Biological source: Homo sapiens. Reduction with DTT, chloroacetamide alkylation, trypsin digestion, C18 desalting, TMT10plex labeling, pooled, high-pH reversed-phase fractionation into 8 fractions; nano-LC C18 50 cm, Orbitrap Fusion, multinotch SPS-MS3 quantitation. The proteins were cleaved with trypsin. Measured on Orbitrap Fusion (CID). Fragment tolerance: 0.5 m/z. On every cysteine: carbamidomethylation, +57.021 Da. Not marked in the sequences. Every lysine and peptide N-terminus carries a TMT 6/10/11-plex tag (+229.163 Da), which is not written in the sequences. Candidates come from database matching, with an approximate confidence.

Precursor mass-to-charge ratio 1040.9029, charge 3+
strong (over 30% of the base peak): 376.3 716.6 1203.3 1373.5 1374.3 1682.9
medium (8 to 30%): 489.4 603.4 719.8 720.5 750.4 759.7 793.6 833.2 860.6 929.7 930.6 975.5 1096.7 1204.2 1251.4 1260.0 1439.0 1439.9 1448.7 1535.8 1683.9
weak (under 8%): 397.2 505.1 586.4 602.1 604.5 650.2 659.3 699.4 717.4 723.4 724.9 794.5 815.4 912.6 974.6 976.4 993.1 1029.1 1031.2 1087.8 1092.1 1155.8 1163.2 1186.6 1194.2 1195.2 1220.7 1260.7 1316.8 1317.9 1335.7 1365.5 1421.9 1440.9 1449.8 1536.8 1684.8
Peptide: STSQNLDSGTDLSFPWILNVLNLK - confident, 99%
Modified residues: only the fixed ones
Molecular formula: C135[13C]8H228N32[15N]2O43
Cleavages seen: 13 of 23
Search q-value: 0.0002
Protein match: Retinoblastoma-associated protein (RB1, P06400)
Stretches of unproven order: S1-L6, S8-T10, P15-W16, N19-V20
Labelled peaks: 376.3: y(1), 489.4: y(2), 586.4: y(3)-NH3, 603.4: y(3), 604.5: y(3)+i, 699.4: y(4)-NH3, 716.6: y(4), 717.4: y(4)+i, 724.9: b(12)²⁺, 759.7: b(13)-H2O²⁺, 793.6: y(11)²⁺, 833.2: b(14)-H2O²⁺, 860.6: b(6), 912.6: y(6)-NH3, 929.7: y(6), 930.6: y(6)+i, 974.6: b(16)-H2O²⁺, 975.5: b(7), 976.4: b(7)+i, 1031.2: b(17)-H2O²⁺, 1096.7: b(18)²⁺, 1155.8: y(8), 1194.2: b(20)-H2O²⁺, 1203.3: b(20)²⁺, 1220.7: b(10), 1260.0: b(21)²⁺, 1316.8: b(22)²⁺, 1335.7: b(11), 1373.5: b(23)²⁺, 1421.9: y(10)-NH3, 1439.0: y(10), 1439.9: y(10)+i, 1448.7: b(12), 1449.8: b(12)+i, 1535.8: b(13), 1536.8: b(13)+i, 1682.9: b(14), 1683.9: b(14)+i